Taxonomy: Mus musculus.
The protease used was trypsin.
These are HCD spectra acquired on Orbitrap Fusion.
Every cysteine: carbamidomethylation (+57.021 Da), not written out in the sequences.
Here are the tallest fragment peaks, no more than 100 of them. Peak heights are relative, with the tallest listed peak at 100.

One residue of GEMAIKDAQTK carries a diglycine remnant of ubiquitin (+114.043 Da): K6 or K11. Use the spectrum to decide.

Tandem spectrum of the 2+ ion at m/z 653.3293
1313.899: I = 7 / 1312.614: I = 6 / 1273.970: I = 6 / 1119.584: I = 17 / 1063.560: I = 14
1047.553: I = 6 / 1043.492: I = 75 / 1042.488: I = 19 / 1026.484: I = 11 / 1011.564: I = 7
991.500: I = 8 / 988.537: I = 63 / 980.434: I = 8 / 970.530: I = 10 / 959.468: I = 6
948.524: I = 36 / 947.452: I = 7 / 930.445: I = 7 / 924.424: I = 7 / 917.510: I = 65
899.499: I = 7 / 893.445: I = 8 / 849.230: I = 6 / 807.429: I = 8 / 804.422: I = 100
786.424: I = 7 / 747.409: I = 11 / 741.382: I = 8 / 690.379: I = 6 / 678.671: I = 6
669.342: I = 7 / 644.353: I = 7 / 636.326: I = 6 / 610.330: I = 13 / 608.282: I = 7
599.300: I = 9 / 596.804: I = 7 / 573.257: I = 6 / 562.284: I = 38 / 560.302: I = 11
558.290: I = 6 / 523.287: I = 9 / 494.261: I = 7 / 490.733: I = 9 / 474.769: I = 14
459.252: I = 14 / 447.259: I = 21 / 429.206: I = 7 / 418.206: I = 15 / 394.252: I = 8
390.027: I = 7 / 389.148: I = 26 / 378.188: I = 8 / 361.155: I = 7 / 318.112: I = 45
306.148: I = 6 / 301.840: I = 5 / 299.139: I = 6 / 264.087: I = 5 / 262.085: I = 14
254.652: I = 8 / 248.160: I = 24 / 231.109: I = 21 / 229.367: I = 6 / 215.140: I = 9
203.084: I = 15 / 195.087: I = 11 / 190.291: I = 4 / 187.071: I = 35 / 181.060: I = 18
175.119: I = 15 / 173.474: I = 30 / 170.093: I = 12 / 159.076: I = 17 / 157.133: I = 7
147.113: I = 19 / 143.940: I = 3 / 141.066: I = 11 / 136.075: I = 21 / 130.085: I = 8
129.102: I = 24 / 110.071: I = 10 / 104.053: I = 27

The evidence from y(2)+ at 248.160, y(4)+ at 447.259 and y(5)+ at 562.284 fits K6 and not K11. Site assignment: K6 (GEMAIK[+114.0429]DAQTK).

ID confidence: confident
Peak labels: M immonium = 104.053, y(1)-H2O+ = 129.102, y(1)-NH3+ = 130.085, y(1)+ = 147.113, a(2)+ = 159.076, b(2)+ = 187.071, internal MA = 203.084, y(2)+ = 248.160, b(3)+ = 318.112, a(4)+ = 361.155, b(4)+ = 389.148, internal K[+114.0429]DA = 429.206, y(4)+ = 447.259, y(7)++ = 459.252, y(9)++ = 560.302, y(5)+ = 562.284, y(6)-H2O+ = 786.424, y(6)+ = 804.422, y(7)-H2O+ = 899.499, y(7)+ = 917.510, b(8)+ = 930.445, y(8)-H2O+ = 970.530, y(8)+ = 988.537, y(9)+ = 1119.584